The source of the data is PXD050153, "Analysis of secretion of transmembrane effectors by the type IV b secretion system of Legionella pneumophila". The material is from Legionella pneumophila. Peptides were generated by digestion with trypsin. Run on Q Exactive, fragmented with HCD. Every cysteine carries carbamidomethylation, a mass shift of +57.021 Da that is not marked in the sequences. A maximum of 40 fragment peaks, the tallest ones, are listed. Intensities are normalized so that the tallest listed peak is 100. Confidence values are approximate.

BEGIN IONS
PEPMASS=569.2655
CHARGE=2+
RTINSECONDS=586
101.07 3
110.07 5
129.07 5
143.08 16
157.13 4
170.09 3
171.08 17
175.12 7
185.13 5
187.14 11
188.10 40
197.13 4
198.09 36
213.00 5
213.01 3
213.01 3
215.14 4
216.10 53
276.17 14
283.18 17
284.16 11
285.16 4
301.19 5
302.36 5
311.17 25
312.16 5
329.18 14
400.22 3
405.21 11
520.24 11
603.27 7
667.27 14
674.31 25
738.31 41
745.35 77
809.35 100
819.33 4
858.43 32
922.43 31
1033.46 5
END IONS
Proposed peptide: NTIAAM(+15.99)DETR (prob. 0.99)
Mods: oxidation on M6; Calculated mass: 1136.5132 Da; Mass error: +2.9 ppm; Intensity explained: 87%; Measured neutral mass: 1136.516 Da
Marked peaks:
y7: 809.35
y7-CH4SO: 745.35
b2: 216.10
y6: 738.31
a2: 188.10
b2-H2O: 198.09
y8-CH4SO: 858.43
y8: 922.43
y6-CH4SO: 674.31
b3-H2O: 311.17
internal AA: 143.08
b3: 329.18
y2: 276.17
y5: 667.27
internal TI-CO: 187.14
y3: 405.21
y4: 520.24
y5-CH4SO: 603.27
y1: 175.12
b3-NH3: 312.16
a3: 301.19
internal IA: 185.13
internal TI: 215.14
internal IA-CO: 157.13
internal TI-H2O: 197.13
b4: 400.22